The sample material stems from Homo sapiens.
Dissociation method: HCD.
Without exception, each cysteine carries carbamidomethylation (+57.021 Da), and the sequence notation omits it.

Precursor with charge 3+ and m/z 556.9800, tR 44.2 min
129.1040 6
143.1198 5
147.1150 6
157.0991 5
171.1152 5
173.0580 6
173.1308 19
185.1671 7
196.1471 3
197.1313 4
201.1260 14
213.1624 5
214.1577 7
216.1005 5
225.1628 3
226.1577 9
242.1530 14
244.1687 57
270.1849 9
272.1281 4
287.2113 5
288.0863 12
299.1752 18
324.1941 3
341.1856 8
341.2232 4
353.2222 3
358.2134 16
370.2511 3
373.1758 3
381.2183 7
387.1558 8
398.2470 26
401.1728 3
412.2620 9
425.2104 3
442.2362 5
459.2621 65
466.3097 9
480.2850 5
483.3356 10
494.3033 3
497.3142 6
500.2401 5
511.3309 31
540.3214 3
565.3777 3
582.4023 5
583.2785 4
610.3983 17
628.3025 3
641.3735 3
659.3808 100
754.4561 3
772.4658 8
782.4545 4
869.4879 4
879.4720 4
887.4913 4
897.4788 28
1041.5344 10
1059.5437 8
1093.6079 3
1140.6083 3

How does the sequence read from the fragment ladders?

Precursor (3+) at m/z 556.9800: neutral mass 1667.918 Da.

Start at 19.018 (water plus a proton) and follow the y series from the C-terminus:
y1 147.1150: +128.0972 = K
y2 244.1687: +97.0537 = P
y3 358.2134: +114.0447 = N
y4 459.2621: +101.0487 = T
y6 659.3808: +200.1187 = a gap that may be L/I + S, or T + V (this step gives no order)
y7 772.4658: +113.0850 = L/I
y8 887.4913: +115.0255 = D
y10 1059.5437: +172.0524 = a gap that may be D + G (this step gives no order)
Difference between MH+ and the last y ion: 609.38 = a gap of unknown composition

With a proton (1.007) as the starting point, the b ladder from the N-terminus reads:
b ion 157.0991: +156.0918 = a gap that may be R, or G + V (this step gives no order)
b ion 270.1849: +113.0858 = L/I
b ion 398.2470: +128.0621 = Q
b ion 511.3309: +113.0839 = L/I
b ion 610.3983: +99.0674 = V
b ion 782.4545: +172.0562 = a gap that may be D + G (this step gives no order)
b ion 897.4788: +115.0243 = D

So far the sequence reads [156.0918 Da]LQLV[172.0562 Da]DL[200.1187 Da]TNPK, with masses in place of the unread parts. L stands for leucine or isoleucine, which have the same mass.

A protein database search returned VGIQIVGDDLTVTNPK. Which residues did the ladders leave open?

156.0918 Da is VG, whose residues add up to 156.090.
172.0562 Da is GD, whose residues add up to 172.048.
200.1187 Da is TV, whose residues add up to 200.116.
Whole peptide: calculated 1667.909 Da, measured 1667.918.

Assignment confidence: 0.99
Peaks accounted for: [(129.1040, "a(2)"), (143.1198, "int GI-CO"), (147.1150, "y(1)"), (157.0991, "b(2)"), (171.1152, "int GI"), (173.0580, "int GD"), (173.1308, "int TV-CO"), (185.1671, "int IV-CO"), (201.1260, "int TV"), (213.1624, "int IV"), (214.1577, "int IQ-CO"), (216.1005, "int TN"), (226.1577, "y(2)-H2O"), (242.1530, "int IQ"), (244.1687, "y(2)"), (270.1849, "b(3)"), (272.1281, "int VGD"), (288.0863, "int GDD"), (299.1752, "int GIQ"), (341.1856, "y(3)-NH3"), (341.2232, "int QIV"), (358.2134, "y(3)"), (370.2511, "a(4)"), (381.2183, "b(4)-NH3"), (387.1558, "int VGDD"), (398.2470, "b(4)"), (401.1728, "int GDDL"), (412.2620, "int GIQI"), (442.2362, "y(4)-NH3"), (459.2621, "y(4)"), (483.3356, "a(5)"), (494.3033, "b(5)-NH3"), (511.3309, "b(5)"), (540.3214, "y(5)-H2O"), (582.4023, "a(6)"), (610.3983, "b(6)"), (641.3735, "y(6)-H2O"), (659.3808, "y(6)"), (754.4561, "y(7)-H2O"), (772.4658, "y(7)"), (782.4545, "b(8)"), (869.4879, "y(8)-H2O"), (879.4720, "b(9)-H2O"), (887.4913, "y(8)"), (897.4788, "b(9)"), (1041.5344, "y(10)-H2O"), (1059.5437, "y(10)"), (1093.6079, "b(11)-H2O"), (1140.6083, "y(11)-H2O")]